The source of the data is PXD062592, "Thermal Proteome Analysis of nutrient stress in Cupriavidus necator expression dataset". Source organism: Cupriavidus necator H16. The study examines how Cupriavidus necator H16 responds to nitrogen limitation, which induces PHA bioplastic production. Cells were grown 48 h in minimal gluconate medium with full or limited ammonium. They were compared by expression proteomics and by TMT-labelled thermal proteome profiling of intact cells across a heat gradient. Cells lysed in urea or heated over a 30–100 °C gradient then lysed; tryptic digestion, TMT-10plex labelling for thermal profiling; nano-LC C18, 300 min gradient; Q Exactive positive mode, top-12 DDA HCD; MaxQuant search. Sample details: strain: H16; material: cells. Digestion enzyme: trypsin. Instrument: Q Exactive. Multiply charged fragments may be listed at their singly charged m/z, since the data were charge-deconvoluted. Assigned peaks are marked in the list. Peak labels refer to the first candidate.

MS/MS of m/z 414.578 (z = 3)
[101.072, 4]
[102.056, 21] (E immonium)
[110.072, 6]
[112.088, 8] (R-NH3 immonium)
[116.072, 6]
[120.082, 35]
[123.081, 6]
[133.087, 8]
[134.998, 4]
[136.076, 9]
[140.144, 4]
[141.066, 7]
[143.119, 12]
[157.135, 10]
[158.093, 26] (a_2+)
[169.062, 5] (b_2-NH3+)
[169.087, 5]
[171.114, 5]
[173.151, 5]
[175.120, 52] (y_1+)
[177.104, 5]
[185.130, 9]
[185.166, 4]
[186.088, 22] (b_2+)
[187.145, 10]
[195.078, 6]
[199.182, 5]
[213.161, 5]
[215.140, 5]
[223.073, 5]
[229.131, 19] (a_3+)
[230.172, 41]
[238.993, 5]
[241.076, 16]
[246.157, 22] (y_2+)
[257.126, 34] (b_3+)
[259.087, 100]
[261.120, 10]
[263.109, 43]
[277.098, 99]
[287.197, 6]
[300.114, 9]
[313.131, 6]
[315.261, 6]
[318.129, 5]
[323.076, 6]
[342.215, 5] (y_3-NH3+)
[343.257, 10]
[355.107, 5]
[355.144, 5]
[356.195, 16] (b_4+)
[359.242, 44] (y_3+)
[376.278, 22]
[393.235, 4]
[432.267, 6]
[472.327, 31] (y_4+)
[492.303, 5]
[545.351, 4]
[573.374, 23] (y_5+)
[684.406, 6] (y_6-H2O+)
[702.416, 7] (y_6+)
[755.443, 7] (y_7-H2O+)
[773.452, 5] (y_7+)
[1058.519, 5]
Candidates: {"NAAVLAETLIAR": "firm"}
Mods: none
Backbone bonds with an ion: 10 of 11
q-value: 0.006
Protein: Serine hydroxymethyltransferase (glyA, Q0K7W0)
Measured neutral mass: 1240.712 Da